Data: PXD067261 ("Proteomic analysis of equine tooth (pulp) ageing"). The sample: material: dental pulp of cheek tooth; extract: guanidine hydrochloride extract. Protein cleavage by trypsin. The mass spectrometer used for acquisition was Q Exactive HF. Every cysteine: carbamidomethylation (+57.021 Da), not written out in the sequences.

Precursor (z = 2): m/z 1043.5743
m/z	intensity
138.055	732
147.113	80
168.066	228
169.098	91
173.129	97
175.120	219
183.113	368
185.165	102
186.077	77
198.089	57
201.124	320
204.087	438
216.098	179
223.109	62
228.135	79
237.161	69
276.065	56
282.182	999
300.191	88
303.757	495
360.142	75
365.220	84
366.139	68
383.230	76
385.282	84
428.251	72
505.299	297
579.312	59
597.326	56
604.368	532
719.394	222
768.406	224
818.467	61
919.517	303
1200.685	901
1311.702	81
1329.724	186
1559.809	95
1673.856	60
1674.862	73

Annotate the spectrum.
y1 +K: 147.113
y5: 505.299
y6 +V: 604.368
y7 +D: 719.394
y8 +V: 818.467
y9 +T: 919.517
y12 +PAI: 1200.685
y13 +E: 1329.724
y15 +TE: 1559.809
y16 +N: 1673.856
b2 +VT: 201.124
b3 +V: 300.191
y13-H2O: 1311.702
b2-H2O: 183.113
b3-H2O: 282.182
a2: 173.129
int. PA: 169.098
int. NT-H2O: 198.089
int. NT: 216.098
int. IN: 228.135
int. TEE: 360.142
int. PAIT: 383.230
int. TVIN: 428.251
int. PAITVD: 597.326
y16 13C: 1674.862

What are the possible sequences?
VTVINTEEPAITVDVGSTIK
Posterior probability: 99%

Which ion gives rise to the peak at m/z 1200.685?
That's y12 at m/z 1200.685, in other words the last 12 residues (PAITVDVGSTIK), charge 1+.

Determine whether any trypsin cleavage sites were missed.
Zero missed sites.

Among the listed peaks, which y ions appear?
y1, y5, y6, y7, y8, y9, y12, y13, y15 and y16.

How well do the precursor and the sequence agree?
The calculated m/z comes out at 1043.5675, for an error of +6.5 ppm.